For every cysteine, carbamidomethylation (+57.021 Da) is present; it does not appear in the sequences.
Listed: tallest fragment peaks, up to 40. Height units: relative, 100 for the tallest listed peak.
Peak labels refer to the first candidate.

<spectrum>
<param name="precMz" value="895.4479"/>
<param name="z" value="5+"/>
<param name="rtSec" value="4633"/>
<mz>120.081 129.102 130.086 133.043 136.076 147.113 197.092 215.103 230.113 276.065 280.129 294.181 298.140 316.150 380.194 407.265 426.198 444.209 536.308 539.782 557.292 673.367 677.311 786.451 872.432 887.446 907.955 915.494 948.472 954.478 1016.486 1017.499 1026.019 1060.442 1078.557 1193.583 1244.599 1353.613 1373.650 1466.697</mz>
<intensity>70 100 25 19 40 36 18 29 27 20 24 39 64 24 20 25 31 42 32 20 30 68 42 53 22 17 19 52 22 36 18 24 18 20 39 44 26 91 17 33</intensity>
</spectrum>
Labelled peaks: 147.113 = y1, 294.181 = y2, 407.265 = y3, 536.308 = y4, 673.367 = y5, 786.451 = y6, 915.494 = y7, 1078.557 = y8, 539.782 = y8 2+, 1193.583 = y9, 1353.613 = y10, 677.311 = y10 2+, 1466.697 = y11, 215.103 = b2, 316.150 = b3, 444.209 = b4, 557.292 = b5, 887.446 = b8, 1016.486 = b9, 1244.599 = b11, 1373.650 = b12, 872.432 = b15 2+, 907.955 = b16 2+, 129.102 = y1-H2O, 130.086 = y1-NH3, 197.092 = b2-H2O, 298.140 = b3-H2O, 426.198 = b4-H2O, 230.113 = int. TQ, 276.065 = int. CD, 380.194 = int. ELH, 120.081 = immonium F, 133.043 = immonium C(cam), 136.076 = immonium Y
Best candidate: [+42.0106]-ATTQISKDELDELKEAFAKVDLNSNGFICDYELHELFK, 99%
Chemical formula: C199H306N48O67S
Protein match: Plastin-3 (PLS3, P13797)
Protein's organism: Homo sapiens
Measured neutral mass: 4472.203 Da

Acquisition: Derived from Homo sapiens. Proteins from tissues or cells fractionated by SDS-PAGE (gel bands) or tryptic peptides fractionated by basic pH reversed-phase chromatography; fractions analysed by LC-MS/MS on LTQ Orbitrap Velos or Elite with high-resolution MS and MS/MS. Recorded for this sample: clinical group: histologically normal; time: fetal; material: testis; extract: basic reversed-phase peptide fractionation; method: basic reversed-phase fractionation, LTQ Orbitrap Elite; fraction: 22. Fragmentation mode: HCD.